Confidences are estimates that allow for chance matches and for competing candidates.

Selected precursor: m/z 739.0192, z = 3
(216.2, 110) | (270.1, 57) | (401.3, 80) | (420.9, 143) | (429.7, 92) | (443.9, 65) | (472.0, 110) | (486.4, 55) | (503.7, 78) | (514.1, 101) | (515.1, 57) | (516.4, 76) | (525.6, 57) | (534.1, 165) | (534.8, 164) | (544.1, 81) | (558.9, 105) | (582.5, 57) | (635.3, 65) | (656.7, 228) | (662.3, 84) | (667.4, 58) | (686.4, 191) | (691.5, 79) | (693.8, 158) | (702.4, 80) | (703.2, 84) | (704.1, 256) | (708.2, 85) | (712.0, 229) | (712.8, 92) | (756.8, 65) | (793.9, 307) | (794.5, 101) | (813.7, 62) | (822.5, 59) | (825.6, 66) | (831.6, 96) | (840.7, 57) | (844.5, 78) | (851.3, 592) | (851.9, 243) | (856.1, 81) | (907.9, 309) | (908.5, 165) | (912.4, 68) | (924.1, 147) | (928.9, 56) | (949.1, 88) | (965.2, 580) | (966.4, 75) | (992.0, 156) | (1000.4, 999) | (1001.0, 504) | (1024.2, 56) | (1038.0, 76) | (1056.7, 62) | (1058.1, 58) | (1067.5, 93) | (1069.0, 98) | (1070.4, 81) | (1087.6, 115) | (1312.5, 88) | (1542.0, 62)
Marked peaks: 516.4 [y4]; 1067.5 [y9]; 534.1 [y9^2+]; 656.7 [y11^2+]; 793.9 [y13^2+]; 851.3 [y14^2+]; 907.9 [y15^2+]; 965.2 [y16^2+]; 1000.4 [y17^2+]; 667.4 [y17^3+]; 216.2 [b2]; 514.1 [b5]; 270.1 [b3-17]
Assignment: SQANLDN(deam)C(cam)PFPNQPDLQKK
Confidence: low
Competing matches: SQANLDNC(cam)PFPN(deam)QPDLQKK (very low); SQANLDNC(cam)PFPNQ(deam)PDLQKK (very low); SQANLDNC(cam)PFPNQPDLQ(deam)KK (very low)
Localization is not certain.

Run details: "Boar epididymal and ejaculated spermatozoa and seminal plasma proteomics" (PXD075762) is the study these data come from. The sample under study is from Sus scrofa domesticus. Protease used: trypsin. Run on LTQ Orbitrap Velos, fragmented with CID. Expect fragment mass errors of up to 0.5 m/z.